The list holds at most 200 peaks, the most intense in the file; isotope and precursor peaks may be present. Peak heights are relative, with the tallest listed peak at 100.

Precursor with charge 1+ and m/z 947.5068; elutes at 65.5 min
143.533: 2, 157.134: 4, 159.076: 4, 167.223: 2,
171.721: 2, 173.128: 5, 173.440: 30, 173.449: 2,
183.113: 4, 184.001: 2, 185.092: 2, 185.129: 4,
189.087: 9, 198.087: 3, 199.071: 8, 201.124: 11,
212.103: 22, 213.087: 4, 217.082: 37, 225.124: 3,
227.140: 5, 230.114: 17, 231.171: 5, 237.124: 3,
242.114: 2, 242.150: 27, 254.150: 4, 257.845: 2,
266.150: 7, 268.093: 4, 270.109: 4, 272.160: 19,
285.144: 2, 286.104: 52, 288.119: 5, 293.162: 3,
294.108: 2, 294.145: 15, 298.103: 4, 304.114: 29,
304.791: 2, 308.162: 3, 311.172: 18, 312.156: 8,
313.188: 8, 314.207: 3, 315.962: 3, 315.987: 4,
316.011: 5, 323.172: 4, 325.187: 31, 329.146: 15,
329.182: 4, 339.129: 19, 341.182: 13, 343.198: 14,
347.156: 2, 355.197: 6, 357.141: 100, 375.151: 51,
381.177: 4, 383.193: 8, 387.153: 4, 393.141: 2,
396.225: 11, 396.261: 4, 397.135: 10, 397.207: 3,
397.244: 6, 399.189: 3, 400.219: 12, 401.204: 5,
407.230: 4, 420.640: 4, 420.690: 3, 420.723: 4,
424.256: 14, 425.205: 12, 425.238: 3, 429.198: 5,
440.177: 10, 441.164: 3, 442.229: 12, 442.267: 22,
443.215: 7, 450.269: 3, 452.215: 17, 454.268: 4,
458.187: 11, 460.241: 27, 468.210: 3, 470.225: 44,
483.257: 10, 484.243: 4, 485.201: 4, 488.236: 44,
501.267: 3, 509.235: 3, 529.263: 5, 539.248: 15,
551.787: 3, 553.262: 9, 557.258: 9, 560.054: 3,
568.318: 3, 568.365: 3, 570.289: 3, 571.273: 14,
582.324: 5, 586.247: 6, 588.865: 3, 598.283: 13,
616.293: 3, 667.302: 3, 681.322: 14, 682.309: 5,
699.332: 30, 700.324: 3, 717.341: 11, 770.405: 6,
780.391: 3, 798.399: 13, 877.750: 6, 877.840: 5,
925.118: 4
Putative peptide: SESALQTVI 99%
PTMs: none | Molecular formula: C40H70N10O16 | Calculated mass: 946.4971 Da | Matched intensity: 46% | Bond coverage: 6 of 8 | Protein match: Laminin subunit alpha-3 (LAMA3, Q16787) | Taxon: Homo sapiens | Stretches of unproven order: S1-E2, V8-I9
Marked peaks:
231.171: y(2)
217.082: b(2)
304.114: b(3)
375.151: b(4)
488.236: b(5)
616.293: b(6)
717.341: b(7)
314.207: y(3)-H2O
442.267: y(4)-H2O
357.141: b(4)-H2O
470.225: b(5)-H2O
598.283: b(6)-H2O
699.332: b(7)-H2O
798.399: b(8)-H2O
189.087: a(2)
347.156: a(4)
460.241: a(5)
254.150: int SAL-H2O
270.109: int ESA-H2O
272.160: int SAL
288.119: int ESA
311.172: int QTV-H2O
313.188: int ALQ
325.187: int LQT-H2O
329.182: int QTV
343.198: int LQT
400.219: int SALQ
401.204: int ESAL

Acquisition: The sample analysed here came from Homo sapiens. Protease digestion: not performed. Acquired on Orbitrap Fusion.